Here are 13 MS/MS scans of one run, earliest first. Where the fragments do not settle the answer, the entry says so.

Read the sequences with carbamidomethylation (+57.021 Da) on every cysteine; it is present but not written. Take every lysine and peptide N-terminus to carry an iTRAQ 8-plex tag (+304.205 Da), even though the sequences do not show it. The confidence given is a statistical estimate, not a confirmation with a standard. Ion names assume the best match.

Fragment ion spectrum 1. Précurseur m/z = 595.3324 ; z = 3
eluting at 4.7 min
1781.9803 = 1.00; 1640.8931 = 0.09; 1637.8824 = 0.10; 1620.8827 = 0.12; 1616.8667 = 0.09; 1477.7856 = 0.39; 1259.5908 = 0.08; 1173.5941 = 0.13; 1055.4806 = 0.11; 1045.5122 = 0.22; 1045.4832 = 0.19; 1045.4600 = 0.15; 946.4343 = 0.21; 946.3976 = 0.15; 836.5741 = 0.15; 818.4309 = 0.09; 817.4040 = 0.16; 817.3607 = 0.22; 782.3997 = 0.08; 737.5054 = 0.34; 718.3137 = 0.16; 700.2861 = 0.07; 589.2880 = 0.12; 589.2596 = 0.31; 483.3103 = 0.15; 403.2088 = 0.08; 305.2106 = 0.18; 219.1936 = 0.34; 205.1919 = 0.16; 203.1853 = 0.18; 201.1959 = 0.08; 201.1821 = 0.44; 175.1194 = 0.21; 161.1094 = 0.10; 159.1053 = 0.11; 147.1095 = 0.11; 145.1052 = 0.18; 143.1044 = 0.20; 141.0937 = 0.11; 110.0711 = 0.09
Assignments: 175.12: y1 +R | 403.21: y3 +NN | 589.26: y5 +GE | 718.31: y6 +E | 817.36: y7 +V | 946.43: y8 +E | 1045.48: y9 +V | 737.51: b1 +K | 836.57: b2 +V | 483.31: b3++ +E | 700.29: y6-H2O | 1781.98: p | 305.21: tag ion
Assignment: KVEVEGENNR isolated at M+2
Confidence: 99%
Theoretical neutral mass: 1780.9893 Da
Matched intensity: 44%
Bond coverage: 7 of 9
Stretches of unproven order: G6-E7

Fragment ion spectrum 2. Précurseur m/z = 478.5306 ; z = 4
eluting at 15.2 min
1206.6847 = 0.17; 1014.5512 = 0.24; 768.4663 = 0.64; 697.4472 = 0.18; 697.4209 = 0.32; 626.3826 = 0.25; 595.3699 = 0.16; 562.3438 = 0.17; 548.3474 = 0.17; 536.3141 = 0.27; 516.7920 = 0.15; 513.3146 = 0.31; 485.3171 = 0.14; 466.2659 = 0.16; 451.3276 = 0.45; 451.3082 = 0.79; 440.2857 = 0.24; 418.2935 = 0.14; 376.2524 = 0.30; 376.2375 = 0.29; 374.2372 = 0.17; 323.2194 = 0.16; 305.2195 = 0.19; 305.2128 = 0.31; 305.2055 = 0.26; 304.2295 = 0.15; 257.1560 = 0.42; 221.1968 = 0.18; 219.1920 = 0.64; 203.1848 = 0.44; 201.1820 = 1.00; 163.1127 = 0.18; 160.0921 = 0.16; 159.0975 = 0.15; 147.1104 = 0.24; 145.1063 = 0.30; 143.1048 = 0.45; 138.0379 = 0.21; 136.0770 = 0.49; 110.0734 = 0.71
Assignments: 376.25: b1 +A | 513.31: b2 +H | 257.16: b2++ | 626.38: b3 +L | 697.42: b4 +A | 768.47: b5 +A | 466.27: b6++ +Y | 516.79: b7++ +T | 562.34: y2-H2O | 1014.55: b7-H2O | 485.32: a2 | 110.07: imm(H) | 136.08: imm(Y) | 305.21: tag ion
Assignment: AHLAAYTPSIEK isolated at M+2
Confidence: 98%
Theoretical neutral mass: 1908.0930 Da
Matched intensity: 37%
Bond coverage: 7 of 11
Stretches of unproven order: P8-K12

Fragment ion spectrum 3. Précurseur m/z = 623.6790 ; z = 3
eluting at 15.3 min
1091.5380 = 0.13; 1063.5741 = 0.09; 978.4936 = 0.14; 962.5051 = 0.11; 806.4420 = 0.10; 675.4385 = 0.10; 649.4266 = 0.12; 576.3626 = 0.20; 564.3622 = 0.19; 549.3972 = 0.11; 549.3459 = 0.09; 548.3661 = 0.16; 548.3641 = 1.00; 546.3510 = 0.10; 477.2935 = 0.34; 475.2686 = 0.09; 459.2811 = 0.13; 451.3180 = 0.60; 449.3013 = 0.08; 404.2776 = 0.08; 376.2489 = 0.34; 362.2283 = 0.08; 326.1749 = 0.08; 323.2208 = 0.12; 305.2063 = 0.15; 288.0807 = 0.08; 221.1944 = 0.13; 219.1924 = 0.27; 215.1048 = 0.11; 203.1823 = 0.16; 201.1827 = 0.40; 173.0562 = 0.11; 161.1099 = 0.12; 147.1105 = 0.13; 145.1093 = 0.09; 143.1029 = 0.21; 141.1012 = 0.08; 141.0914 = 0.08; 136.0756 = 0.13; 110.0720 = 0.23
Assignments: 451.32: y1 +K | 564.36: y2 +P(ox) | 376.25: b1 +A | 477.29: b2 +T | 576.36: b3 +V | 675.44: b4 +V | 962.51: b7 +DGD | 1091.54: b8 +E | 546.35: y2-H2O | 459.28: b2-H2O | 449.30: a2 | 548.37: a3 | 288.08: int DGD
Assignment: ATVVDGDELTP(ox)K
Confidence: 70%
Close rivals: something unlisted (30%)

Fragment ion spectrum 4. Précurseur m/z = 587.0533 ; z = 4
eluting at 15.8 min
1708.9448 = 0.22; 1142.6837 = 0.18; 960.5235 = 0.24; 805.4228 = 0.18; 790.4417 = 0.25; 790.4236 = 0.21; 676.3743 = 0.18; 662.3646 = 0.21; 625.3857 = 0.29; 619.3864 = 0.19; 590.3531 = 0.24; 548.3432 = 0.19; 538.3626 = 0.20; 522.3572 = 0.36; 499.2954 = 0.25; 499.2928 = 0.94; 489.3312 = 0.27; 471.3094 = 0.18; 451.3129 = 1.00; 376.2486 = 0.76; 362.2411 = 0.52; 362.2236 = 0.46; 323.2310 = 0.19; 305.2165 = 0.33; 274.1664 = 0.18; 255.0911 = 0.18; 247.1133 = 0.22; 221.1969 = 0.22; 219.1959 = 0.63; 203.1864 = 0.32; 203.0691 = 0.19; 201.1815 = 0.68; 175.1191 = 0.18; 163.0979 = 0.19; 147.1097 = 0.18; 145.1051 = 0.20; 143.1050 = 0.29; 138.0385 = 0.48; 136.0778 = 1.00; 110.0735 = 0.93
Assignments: 175.12: y1 +R | 805.42: y7 | 662.36: b3 +ELD | 110.07: imm(H)
Assignment: ELDLSNNQIHALPDTFGR isolated at M+1
Confidence: 25%
Close rivals: something unlisted (75%)

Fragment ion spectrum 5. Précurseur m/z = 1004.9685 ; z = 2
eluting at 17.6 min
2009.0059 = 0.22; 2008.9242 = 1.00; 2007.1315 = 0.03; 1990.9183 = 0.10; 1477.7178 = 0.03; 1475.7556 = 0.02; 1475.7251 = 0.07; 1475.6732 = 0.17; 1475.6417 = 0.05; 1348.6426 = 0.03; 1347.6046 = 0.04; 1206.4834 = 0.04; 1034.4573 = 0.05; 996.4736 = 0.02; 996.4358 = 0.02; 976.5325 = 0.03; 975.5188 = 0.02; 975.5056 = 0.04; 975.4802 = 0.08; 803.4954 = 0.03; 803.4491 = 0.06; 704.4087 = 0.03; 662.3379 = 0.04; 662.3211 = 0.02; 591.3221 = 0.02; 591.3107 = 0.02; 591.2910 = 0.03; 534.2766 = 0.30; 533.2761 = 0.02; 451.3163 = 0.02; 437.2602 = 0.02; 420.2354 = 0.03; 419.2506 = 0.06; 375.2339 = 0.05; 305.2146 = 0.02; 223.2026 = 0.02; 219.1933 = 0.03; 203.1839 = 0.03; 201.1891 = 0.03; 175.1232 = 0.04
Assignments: 375.23: y3 +VTR | 803.45: y7 | 975.51: y9 +GD | 1347.60: y12 +PCD | 1475.67: y14 +GA | 419.25: b1 +N | 534.28: b2 +N(deam) | 591.31: b3 +G | 662.34: b4 +A | 1034.46: b7 +PCD | 1206.48: b9 +GD | 996.47: p-NH3++
Assignment: NN(deam)GAPCDGDVLTDVTR
Confidence: 85%
Close rivals: something unlisted (15%)
Theoretical neutral mass: 2007.9474 Da
Matched intensity: 30%
Bond coverage: 7 of 15
Stretches of unproven order: P5-D7, G8-D9, V10-D13, V14-R16

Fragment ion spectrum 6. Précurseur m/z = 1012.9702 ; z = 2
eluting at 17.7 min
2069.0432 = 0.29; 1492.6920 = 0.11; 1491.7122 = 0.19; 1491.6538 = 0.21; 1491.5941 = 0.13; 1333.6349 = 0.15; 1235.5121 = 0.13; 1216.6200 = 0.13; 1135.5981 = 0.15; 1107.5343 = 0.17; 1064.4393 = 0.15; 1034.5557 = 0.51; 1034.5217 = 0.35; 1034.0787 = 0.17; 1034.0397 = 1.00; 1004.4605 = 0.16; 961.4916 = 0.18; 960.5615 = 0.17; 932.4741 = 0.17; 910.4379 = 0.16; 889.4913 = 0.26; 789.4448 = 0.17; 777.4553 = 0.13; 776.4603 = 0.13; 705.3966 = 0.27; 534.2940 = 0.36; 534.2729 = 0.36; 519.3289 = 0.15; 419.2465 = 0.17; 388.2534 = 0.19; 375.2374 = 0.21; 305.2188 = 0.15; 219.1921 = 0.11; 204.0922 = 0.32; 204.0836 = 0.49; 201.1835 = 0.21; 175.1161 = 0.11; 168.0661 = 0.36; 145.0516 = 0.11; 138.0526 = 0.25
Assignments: 175.12: y1 +R | 375.24: y3 +VT | 789.44: y7 | 961.49: y9 +GD | 1491.65: y14 | 419.25: b1 +N | 534.27: b2 +N(deam) | 1064.44: b7 | 1004.46: p-NH3++
Assignment: NN(deam)GTPCDGDVLSDVTR
Confidence: 75%
Close rivals: something unlisted (25%)

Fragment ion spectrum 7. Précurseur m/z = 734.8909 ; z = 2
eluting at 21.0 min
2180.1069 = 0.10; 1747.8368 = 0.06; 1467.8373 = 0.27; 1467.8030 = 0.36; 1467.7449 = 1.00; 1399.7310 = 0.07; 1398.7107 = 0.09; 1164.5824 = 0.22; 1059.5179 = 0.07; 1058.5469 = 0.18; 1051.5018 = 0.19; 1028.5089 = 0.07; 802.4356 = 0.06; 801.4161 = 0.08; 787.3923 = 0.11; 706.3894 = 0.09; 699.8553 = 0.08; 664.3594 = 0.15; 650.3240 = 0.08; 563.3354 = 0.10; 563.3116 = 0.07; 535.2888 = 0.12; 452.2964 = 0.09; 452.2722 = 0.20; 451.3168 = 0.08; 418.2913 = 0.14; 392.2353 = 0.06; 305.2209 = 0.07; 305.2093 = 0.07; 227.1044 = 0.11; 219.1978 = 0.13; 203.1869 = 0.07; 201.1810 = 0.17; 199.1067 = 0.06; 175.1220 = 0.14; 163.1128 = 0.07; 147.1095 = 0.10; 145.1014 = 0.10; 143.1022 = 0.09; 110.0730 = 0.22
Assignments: 175.12: y1 +R | 563.34: y5 | 1051.50: y9 | 418.29: b1 +I
Assignment: IMQNN(deam)AAVFR
Confidence: 25%
Close rivals: IMQN(deam)NAAVFR (10%); IMQ(deam)NNAAVFR (10%); something unlisted (55%)
The peaks do not settle the modification site.

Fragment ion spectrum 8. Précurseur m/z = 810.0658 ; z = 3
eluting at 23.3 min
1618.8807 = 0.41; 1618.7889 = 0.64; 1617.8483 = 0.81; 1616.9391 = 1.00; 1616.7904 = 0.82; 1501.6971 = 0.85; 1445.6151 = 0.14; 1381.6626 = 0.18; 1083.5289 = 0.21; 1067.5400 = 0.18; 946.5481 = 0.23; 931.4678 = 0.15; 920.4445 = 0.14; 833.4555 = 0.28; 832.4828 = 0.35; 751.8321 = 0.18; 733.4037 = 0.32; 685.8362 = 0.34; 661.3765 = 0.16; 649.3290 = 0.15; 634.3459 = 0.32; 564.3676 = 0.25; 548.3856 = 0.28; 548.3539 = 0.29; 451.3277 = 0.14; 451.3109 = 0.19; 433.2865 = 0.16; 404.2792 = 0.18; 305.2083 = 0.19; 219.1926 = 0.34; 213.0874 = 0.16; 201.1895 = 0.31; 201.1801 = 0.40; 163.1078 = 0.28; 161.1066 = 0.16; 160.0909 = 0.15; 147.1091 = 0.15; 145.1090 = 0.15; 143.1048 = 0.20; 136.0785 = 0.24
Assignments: none
Assignment: none found

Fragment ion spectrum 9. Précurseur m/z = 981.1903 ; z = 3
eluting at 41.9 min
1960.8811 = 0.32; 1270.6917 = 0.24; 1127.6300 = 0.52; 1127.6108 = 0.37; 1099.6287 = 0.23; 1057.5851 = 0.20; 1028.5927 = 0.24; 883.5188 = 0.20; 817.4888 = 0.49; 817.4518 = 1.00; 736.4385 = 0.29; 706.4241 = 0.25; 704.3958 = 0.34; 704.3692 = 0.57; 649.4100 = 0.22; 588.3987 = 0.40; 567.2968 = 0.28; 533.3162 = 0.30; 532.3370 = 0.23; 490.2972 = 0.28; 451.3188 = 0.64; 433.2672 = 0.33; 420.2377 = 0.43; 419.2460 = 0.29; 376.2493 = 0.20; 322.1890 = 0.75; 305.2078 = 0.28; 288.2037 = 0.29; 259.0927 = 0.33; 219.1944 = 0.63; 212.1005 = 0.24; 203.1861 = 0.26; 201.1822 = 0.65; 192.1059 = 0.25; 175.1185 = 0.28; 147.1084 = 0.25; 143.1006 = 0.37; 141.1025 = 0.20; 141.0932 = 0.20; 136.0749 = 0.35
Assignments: 451.32: y1 +K | 649.41: y3 +PT | 736.44: y4 +S | 883.52: y5 +F | 1057.59: y7 +SS | 1270.69: y9 +NV | 433.27: b1 +Q | 490.30: b2 +G | 704.40: b4 +VD | 1127.63: b8
Assignment: QGVDLPNVVDESLNVSSFSPTK isolated at M+1
Confidence: 90%
Theoretical neutral mass: 2939.5701 Da
Matched intensity: 23%
Bond coverage: 10 of 21
Stretches of unproven order: V3-D4, L5-V8, V9-L13, N14-V15, P20-T21

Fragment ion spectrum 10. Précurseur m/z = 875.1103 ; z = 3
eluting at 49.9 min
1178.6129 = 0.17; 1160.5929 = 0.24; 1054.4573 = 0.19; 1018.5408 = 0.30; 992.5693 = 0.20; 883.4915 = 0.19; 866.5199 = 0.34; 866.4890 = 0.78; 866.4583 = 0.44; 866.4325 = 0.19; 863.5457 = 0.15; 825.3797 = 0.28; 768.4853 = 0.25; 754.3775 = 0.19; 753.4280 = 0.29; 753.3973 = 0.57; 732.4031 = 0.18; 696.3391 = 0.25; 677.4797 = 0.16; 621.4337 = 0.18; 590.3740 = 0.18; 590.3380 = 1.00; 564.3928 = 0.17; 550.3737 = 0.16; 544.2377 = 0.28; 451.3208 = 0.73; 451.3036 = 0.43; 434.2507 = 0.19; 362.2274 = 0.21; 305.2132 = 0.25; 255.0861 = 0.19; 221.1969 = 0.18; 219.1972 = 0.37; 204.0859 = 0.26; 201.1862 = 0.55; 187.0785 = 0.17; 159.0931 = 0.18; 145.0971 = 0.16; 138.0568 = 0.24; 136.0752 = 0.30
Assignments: 451.32: y1 +K | 564.39: y2 +L | 677.48: y3 +L | 863.55: y4 +W | 696.34: b3 +DEF | 825.38: b4 +E | 1054.46: b6 +NN(deam) | 159.09: imm(W)
Assignment: DEFENN(deam)SGSSQIFWLLK
Confidence: 55%
Close rivals: DEFEN(deam)NSGSSQIFWLLK (30%); something unlisted (15%)
The peaks do not settle the modification site.

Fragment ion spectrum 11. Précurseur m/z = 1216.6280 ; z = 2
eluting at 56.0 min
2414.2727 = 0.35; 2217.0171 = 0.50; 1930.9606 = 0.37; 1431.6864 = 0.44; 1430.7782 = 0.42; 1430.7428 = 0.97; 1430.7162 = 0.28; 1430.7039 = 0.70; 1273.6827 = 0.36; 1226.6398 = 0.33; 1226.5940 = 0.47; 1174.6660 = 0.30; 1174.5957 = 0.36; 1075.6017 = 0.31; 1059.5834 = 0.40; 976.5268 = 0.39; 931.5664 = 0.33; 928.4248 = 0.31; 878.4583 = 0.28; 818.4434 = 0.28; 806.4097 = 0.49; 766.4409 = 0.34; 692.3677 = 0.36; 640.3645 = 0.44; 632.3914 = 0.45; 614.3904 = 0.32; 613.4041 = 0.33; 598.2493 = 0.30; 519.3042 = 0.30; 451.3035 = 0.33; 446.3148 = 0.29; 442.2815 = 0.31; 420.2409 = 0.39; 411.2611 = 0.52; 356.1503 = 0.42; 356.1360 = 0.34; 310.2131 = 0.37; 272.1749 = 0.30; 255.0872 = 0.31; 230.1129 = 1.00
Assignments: 230.11: y2 +PN | 640.36: y6 | 420.24: b1 +D | 519.30: b2 +V | 632.39: b3 +L | 818.44: b5 +EG | 1059.58: b7 +IQ | 1273.68: b9 +DV | 614.39: b3-H2O | 310.21: int PVL | 411.26: int PVLT
Assignment: DVLEGIQDVEGVSFPVLTPN
Confidence: 85%
Close rivals: something unlisted (15%)
Theoretical neutral mass: 2431.2789 Da
Matched intensity: 30%
Bond coverage: 8 of 19
Stretches of unproven order: E4-G5, I6-Q7, D8-V9, E10-F14, P15-T18, P19-N20

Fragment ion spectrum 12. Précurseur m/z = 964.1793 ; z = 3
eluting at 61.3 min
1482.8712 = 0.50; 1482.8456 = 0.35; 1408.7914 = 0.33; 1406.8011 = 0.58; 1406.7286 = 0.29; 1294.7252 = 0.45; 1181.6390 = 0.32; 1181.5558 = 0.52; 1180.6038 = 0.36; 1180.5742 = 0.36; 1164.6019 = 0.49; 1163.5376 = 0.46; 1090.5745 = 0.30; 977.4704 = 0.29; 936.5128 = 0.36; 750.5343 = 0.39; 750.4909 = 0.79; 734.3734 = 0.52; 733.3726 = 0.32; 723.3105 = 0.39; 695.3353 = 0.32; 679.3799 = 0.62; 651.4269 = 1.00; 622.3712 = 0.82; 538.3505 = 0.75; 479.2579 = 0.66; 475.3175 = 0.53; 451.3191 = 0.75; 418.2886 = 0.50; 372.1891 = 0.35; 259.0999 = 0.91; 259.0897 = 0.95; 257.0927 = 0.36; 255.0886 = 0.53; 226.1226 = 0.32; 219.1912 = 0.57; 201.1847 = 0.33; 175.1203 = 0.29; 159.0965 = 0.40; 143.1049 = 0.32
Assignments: 451.32: y1 +K | 538.35: y2 +S | 651.43: y3 +L | 750.49: y4 +V | 475.32: b2 +GI | 936.51: b5 +FWQ | 1180.60: b7 +ED
Assignment: GIFWQEDIIPFFQN(deam)VVLSK isolated at M+1
Confidence: 35%
Close rivals: GIFWQEDIIPFFQ(deam)N(deam)VVLSK (20%); GIFWQEDIIPFFQ(deam)NVVLSK isolated at M+1 (10%); something unlisted (35%)
The 1 Da shift has two readings: isotope or deamidation.

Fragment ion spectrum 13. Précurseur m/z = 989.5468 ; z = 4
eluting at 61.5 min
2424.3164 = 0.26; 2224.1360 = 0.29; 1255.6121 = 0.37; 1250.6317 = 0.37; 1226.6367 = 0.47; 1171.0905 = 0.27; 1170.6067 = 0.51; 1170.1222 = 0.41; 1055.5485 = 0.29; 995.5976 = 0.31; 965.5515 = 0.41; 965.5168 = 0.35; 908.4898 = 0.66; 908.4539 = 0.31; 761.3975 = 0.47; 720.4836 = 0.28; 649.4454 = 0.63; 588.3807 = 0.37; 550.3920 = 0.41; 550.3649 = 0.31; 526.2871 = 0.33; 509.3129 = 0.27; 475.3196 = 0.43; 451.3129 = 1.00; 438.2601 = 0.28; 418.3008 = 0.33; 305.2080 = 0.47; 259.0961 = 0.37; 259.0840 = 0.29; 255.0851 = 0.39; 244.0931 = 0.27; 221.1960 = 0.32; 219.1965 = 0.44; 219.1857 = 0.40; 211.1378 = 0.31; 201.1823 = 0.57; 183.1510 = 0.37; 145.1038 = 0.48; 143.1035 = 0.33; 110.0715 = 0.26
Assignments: 451.31: y1 +K | 550.39: y2 +V | 649.45: y3 +V | 720.48: y4 +A | 995.60: y6 +FQ | 418.30: b1 +L | 475.32: b2 +G | 965.52: b6 | 1250.63: b9 +IN(deam)G | 2224.14: b18 | 1170.12: b19++ +D | 1226.64: b20++ +L | 110.07: imm(H) | 305.21: tag ion
Assignment: LGLFDDIN(deam)GIQAHNPSILDLPLINAFQAVVK
Confidence: 85%
Close rivals: something unlisted (15%)
Theoretical neutral mass: 3954.2080 Da
Matched intensity: 38%
Bond coverage: 12 of 30
Stretches of unproven order: L3-D6, I7-G9, I10-L18, P21-A25, F26-Q27

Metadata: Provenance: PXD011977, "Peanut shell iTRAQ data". Material from Arachis hypogaea was analysed. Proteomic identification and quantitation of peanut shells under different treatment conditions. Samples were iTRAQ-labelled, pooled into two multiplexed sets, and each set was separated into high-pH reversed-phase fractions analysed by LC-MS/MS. Sample conditions: run type: fraction series; material: shell; extract: high-pH reversed-phase peptide fraction; itraq channels: mixed treatment conditions. The enzyme used for digestion was trypsin. Run on TripleTOF 5600.